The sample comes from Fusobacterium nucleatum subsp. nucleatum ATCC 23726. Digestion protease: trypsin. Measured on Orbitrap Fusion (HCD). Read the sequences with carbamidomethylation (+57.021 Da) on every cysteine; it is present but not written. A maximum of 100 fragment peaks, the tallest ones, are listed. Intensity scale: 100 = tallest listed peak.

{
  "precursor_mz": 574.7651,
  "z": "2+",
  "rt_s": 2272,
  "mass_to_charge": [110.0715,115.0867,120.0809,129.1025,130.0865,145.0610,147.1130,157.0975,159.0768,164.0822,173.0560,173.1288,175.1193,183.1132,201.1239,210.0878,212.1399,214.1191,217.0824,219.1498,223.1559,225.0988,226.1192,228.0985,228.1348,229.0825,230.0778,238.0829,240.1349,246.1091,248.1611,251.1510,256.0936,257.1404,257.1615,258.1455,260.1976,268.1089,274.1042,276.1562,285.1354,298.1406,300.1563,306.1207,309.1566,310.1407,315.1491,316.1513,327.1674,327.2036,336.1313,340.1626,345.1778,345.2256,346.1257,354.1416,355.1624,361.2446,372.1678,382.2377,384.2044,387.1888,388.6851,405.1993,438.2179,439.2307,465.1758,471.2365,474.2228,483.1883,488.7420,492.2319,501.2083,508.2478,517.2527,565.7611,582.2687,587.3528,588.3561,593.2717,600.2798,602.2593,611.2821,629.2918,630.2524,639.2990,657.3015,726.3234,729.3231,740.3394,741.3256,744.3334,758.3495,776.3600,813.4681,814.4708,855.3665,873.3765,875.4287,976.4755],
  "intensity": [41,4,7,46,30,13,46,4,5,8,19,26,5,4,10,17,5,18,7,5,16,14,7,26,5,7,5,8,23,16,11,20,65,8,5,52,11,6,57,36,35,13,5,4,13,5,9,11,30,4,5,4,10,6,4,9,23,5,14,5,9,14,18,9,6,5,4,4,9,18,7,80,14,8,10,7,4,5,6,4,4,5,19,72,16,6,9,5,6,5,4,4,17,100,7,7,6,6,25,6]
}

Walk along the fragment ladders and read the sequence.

The precursor ion (m/z 574.7651, charge 2+) has a neutral mass of 1147.516 Da.

y series from the C-terminal end, starting value H2O + H+ (19.018):
y1 147.1130: +128.0952 = K
y2 276.1562: +129.0432 = E
y3 405.1993: +129.0431 = E
y4 492.2319: +87.0326 = S
y5 629.2918: +137.0599 = H
y6 776.3600: +147.0682 = F
y7 875.4287: +99.0687 = V
y8 976.4755: +101.0468 = T
Difference between MH+ and the last y ion: 172.05 = a gap (could be D + G, in either order)

Here is the b series, read from the N-terminus and starting from a proton (1.007):
b2 173.0560: +172.0487 = a gap (could be D + G, in either order)
b3 274.1042: +101.0482 = T
b ion 657.3015: +383.1973 = a stretch that the mass alone does not identify
b ion 744.3334: +87.0319 = S
b ion 873.3765: +129.0431 = E
Difference between MH+ less water and the last b ion: 257.14 = a gap (could be A + W, or E + K, or R + T, in either order)

These steps get as far as (172.0487 Da)TVFHSEEK, leaving the gaps open.

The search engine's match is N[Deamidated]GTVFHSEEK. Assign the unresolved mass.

N[Deamidated]G accounts for the 172.0487 gap (calc. 172.048).
The whole peptide comes to 1147.515 Da, against 1147.516 measured.

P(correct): 99%
Fragment ions:
y6: 776.36
y4: 492.23
y5: 629.29
b3-18: 256.09
b3: 274.10
y2-18: 258.15
y1: 147.11
y1-18: 129.10
imm H: 110.07
y2: 276.16
int FH: 285.14
y1-17: 130.09
int TV-28: 173.13
y7: 875.43
b4-18: 355.16
b2: 173.06
y5-18: 611.28
y6(2+): 388.69
int HSEE: 483.19
y6-18: 758.35
a3: 246.11
int FHS: 372.17
int FHSE: 501.21
y3-18: 387.19
int HS: 225.10
a2: 145.06
int TV: 201.12
y9(2+): 517.25
y4-18: 474.22
int HSE: 354.14
y5(2+): 315.15
b6: 657.30
y3: 405.20
int VFH: 384.20
int FH-28: 257.14
y9-18(2+): 508.25
parent-18(2+): 565.76
int SE: 217.08
imm F: 120.08
y8(2+): 488.74
b8-18: 855.37
y8: 976.48
y7(2+): 438.22
b8: 873.38
int HSE-18: 336.13
b7-18: 726.32
int GT: 159.08
int SEE: 346.13
b7: 744.33
int TV-18: 183.11
int VFHS: 471.24